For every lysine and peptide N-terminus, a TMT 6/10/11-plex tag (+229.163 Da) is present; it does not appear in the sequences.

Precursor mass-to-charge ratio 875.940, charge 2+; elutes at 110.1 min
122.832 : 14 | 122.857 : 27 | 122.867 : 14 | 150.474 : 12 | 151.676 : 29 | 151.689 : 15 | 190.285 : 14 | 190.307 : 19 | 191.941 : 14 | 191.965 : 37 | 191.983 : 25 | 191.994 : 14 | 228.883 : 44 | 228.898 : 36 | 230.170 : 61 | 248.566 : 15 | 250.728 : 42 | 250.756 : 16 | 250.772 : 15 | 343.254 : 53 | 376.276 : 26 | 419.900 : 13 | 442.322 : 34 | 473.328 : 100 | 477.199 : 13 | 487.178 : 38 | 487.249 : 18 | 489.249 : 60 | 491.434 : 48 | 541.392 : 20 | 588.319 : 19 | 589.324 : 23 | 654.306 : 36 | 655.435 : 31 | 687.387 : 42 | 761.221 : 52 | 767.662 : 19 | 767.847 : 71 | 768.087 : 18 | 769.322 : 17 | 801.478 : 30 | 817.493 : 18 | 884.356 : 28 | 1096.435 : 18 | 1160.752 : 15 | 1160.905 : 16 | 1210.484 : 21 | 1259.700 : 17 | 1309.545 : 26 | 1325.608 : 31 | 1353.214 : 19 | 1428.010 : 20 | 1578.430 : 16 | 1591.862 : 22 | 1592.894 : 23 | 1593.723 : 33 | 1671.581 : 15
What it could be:
1. LVVNPDDDMSFNR 99%
PTMs: only the fixed ones | Formula: C72[13C]4H120N19[15N]O25S | Calculated monoisotopic mass: 1749.8559 Da | Intensity explained: 22% | Bonds covered: 7 of 12 | Residues the ladder does not order: P5-D6, M9-R13
Peak identities: 230.170 whole tag, 343.254 b1, 442.322 b2, 541.392 b3, 654.306 y5, 655.435 b4, 769.322 y6, 884.356 y7, 1096.435 y9, 1210.484 y10, 1309.545 y11

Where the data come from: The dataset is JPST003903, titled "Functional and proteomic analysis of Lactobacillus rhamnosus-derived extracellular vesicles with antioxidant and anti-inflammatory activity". The sample derives from Lacticaseibacillus rhamnosus. Vesicles lysed in 8 M urea, reduced with DTT, alkylated with iodoacetamide, trypsin digested, C18 desalted, TMT 6-plex labelled and pooled; nano-LC on PepMap C18 50 cm, 180 min gradient, Orbitrap Exploris 480. The sample: strain: BS-Pro-8 (KCTC 15876BP); material: bacterial vesicles (extracellular vesicles and cell-derived vesicles, pooled); method: TMT 6-plex, nano-LC C18, Orbitrap Exploris 480; tmt channels: extracellular vesicles and cell-derived vesicles. Peptides were generated by digestion with trypsin. Fragmentation used: HCD.